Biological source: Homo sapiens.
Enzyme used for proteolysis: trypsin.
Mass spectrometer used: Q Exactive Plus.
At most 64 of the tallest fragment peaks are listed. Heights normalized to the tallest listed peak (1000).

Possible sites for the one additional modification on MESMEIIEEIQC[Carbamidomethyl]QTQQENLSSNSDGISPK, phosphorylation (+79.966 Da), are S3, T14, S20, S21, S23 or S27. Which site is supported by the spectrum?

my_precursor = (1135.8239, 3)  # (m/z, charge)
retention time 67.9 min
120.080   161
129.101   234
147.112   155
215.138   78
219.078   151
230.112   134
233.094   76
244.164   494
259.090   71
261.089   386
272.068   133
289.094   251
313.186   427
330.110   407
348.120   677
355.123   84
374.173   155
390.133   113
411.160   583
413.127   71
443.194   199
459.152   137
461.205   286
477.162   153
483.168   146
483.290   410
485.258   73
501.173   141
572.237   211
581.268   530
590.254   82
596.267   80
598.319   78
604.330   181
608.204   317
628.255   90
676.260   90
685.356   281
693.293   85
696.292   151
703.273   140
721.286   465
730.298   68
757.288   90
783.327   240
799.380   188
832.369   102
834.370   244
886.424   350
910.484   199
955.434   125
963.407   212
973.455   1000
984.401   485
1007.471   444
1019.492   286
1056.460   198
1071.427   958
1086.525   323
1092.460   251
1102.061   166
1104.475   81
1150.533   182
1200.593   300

S27, not S23, is consistent with y3 at 411.160, y5 at 581.268 and y6 at 696.292. It is S27, and not S21, that fits y3 at 411.160, y5 at 581.268 and y7 at 783.327. The modification must be on S27, not on S20, to fit y3 at 411.160, y5 at 581.268 and y9 at 984.401. S27 bears the modification, and the peptide is MESMEIIEEIQC[Carbamidomethyl]QTQQENLSSNSDGIS[Phospho]PK.

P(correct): 98%
Ion assignments:
  129.101 y1-H2O
  147.112 y1
  219.078 int(SM)
  230.112 int(QT)
  233.094 a2
  244.164 y2
  259.090 int(EE)
  261.089 b2
  289.094 int(QC[Carbamidomethyl])
  313.186 y3-H3PO4
  330.110 b3-H2O
  348.120 b3
  374.173 int(MEI)
  411.160 y3
  461.205 int(SMEI)
  477.162 int(ESME)
  483.290 y5-H3PO4
  485.258 int(EIIE)
  581.268 y5
  598.319 y6-H3PO4
  608.204 b5
  685.356 y7-H3PO4
  693.293 a6
  696.292 y6
  703.273 b6-H2O
  721.286 b6
  783.327 y7
  799.380 y8-H3PO4
  834.370 b7
  886.424 y9-H3PO4
  963.407 b8
  973.455 y10-H3PO4
  984.401 y9
  1071.427 y10
  1086.525 y11-H3PO4
  1092.460 b9
  1200.593 y12-H3PO4